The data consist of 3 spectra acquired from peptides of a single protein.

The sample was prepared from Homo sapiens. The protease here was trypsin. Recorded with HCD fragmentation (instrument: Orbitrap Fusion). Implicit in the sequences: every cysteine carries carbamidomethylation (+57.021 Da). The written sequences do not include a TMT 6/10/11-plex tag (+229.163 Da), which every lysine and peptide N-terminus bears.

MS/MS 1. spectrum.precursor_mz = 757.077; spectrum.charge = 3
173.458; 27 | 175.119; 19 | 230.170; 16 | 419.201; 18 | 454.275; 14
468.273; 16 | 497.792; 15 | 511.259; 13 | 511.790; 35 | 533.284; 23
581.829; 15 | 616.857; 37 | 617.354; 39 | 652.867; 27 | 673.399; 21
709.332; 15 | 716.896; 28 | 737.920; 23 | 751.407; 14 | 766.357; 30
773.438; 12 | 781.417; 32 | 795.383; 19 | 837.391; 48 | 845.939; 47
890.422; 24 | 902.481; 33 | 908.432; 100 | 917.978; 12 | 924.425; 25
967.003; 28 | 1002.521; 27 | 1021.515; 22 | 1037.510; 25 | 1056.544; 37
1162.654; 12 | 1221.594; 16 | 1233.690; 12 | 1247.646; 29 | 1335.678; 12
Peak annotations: 175.119 is y1; 795.383 is y6; 924.425 is y7; 1037.510 is y8; 1247.646 is y10; 468.273 is b4++; 511.790 is b5++; 616.857 is b7++; 673.399 is b8++; 737.920 is b9++; 773.438 is b10++; 917.978 is b12++; 230.170 is intact tag; 617.354 is b7++ M+1
Assignment: KCSTSPLLEACEFLR
Conf.: confident, 99%

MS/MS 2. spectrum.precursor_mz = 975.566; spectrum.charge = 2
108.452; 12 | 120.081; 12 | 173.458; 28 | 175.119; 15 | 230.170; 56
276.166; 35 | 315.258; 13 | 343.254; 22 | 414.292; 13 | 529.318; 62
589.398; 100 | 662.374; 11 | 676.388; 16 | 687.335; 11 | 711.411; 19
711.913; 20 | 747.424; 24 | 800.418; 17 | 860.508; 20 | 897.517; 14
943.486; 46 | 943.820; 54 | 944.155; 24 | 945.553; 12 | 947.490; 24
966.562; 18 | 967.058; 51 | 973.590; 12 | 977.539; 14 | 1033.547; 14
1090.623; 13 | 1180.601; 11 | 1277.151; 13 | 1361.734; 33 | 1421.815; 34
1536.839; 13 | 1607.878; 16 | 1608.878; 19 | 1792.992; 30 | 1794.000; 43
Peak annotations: 175.119 is y1; 589.398 is y3; 977.539 is y6; 1090.623 is y7; 1421.815 is y10; 711.411 is y10++; 1536.839 is y11; 1607.878 is y12; 343.254 is b1; 414.292 is b2; 529.318 is b3; 676.388 is b4; 747.424 is b5; 860.508 is b6; 973.590 is b7; 1361.734 is b10; 315.258 is a1; 966.562 is p-H2O++; 967.058 is p-NH3++; 120.081 is Imm-F; 230.170 is intact tag; 711.913 is y10++ M+1; 1608.878 is y12 M+1
Assignment: LADFALLCLDGKR
Conf.: confident, 99%

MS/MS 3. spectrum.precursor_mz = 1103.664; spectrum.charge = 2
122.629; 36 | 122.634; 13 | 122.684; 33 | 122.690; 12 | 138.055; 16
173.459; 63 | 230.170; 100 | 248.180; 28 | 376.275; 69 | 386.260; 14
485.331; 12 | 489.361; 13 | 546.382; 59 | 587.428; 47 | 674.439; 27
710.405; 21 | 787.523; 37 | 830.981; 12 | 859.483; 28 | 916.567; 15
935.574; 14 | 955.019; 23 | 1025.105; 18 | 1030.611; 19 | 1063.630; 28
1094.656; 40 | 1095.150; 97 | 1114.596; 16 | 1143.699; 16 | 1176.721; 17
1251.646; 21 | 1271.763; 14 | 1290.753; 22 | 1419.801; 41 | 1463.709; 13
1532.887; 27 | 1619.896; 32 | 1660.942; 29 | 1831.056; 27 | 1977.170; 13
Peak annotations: 376.275 is y1; 489.361 is y2; 546.382 is y3; 674.439 is y4; 787.523 is y5; 916.567 is y6; 1030.611 is y7; 1143.699 is y8; 1271.763 is y9; 1619.896 is y13; 587.428 is b1; 935.574 is b5; 1063.630 is b6; 1176.721 is b7; 1290.753 is b8; 1419.801 is b9; 710.405 is b9++; 1532.887 is b10; 1660.942 is b11; 830.981 is b11++; 859.483 is b12++; 1831.056 is b13; 1094.656 is p-H2O++; 1095.150 is p-NH3++; 230.170 is intact tag
Assignment: KGGSFQLNELQGLK
Conf.: confident, 99%

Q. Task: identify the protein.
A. Lactotransferrin (LTF, P02788).

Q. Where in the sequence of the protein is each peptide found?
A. KGGSFQLNELQGLK (119-132), LADFALLCLDGKR (587-599), KCSTSPLLEACEFLR (695-709).

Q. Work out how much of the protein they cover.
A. They account for 42 of the protein's 710 residues (6%).